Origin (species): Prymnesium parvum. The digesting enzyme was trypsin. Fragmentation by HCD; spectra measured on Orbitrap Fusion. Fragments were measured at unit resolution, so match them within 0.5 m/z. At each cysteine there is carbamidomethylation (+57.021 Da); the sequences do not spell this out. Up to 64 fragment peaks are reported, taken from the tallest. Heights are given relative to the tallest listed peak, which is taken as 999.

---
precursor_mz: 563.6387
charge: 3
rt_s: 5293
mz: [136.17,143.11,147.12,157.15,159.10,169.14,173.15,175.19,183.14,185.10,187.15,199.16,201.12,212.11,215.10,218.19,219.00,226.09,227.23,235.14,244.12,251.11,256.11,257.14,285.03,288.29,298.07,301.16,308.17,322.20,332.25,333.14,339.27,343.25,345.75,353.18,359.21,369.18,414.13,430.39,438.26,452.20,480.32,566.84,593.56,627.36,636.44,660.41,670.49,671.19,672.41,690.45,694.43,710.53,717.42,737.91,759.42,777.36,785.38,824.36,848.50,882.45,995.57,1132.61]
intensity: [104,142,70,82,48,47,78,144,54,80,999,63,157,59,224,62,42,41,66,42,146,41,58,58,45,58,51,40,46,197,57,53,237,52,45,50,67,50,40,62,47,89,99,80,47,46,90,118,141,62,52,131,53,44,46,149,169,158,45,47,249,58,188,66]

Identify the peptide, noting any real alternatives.
TLATGLHFASPYAALR [0.99]

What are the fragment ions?
187.15: a2
848.50: y8
215.10: b2
995.57: y9
759.42: y7-H2O
777.36: y7
737.91: y14++
175.19: y1
690.45: y6
136.17: Y immonium
157.15: y1-H2O
566.84: y10++
1132.61: y10
430.39: y4
288.29: y2
694.43: b7
369.18: b4-H2O
345.75: y6++

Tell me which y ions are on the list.
y1, y2, y4, y6, y7, y8, y9, y10 and y14.

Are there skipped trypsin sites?
No, none.